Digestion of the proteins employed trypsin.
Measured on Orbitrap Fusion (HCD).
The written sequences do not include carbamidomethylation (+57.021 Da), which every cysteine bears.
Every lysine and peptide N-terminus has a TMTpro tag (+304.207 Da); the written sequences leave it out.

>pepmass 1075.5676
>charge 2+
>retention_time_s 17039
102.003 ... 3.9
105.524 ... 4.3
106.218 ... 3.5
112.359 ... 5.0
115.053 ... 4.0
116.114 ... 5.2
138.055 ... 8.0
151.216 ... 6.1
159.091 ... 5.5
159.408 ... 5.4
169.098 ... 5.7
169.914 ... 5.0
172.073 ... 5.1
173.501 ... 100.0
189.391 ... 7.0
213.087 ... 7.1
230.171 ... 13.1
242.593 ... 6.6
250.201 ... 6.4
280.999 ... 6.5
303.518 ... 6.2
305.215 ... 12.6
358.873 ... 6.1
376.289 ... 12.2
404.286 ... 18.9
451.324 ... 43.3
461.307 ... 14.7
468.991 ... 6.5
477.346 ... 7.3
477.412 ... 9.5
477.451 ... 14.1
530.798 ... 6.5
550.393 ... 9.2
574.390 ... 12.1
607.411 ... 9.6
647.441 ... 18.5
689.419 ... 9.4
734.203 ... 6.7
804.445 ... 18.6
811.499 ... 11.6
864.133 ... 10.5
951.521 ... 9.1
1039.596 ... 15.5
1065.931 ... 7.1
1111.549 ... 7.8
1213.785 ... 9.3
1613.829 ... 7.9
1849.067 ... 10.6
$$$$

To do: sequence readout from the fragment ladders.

The 2+ precursor ion, m/z 1075.5676, has neutral mass 2149.121 Da.

y ions: C-terminus first, starting mass water plus a proton (19.018):
y1 451.324: +432.306 = K(+304.21)
y2 550.393: +99.069 = V
y3 607.411: +57.018 = G
y5 811.499: +204.088 = a gap consistent with F + G
y7 1039.596: +228.097 = a gap consistent with D + L/I, or E + V, or M + P, or N + N
Remaining mass between the last y ion and MH+: 1110.53 = an unassigned stretch

The b ladder begins at 1.007 (a proton) and is read from the N-terminus:
b1 404.286: +403.279 = V with the terminal +304.21
b2 461.307: +57.021 = G
b3 574.390: +113.083 = L/I
b4 689.419: +115.029 = perhaps D
b5 804.445: +115.026 = D
b6 951.521: +147.076 = F
b7 1111.549: +160.028 = C(+57.02)

What the steps support is VGL[115.029 Da]DFC[228.097 Da][204.088 Da]GVK; they leave the rest open. Read L as L or I.

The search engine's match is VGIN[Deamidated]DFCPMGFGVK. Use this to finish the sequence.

- N[Deamidated]: calculated 115.027, observed 115.029
- PM: calculated 228.093, observed 228.097
- GF: calculated 204.090, observed 204.088
Its calculated mass is 2149.120 Da, and the precursor gives 2149.121.

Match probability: 0.99
Matched peaks: [(451.324, "y1"), (550.393, "y2"), (607.411, "y3"), (811.499, "y5"), (1039.596, "y7"), (404.286, "b1"), (461.307, "b2"), (574.390, "b3"), (689.419, "b4"), (804.445, "b5"), (951.521, "b6"), (1111.549, "b7"), (376.289, "a1"), (305.215, "tag ion")]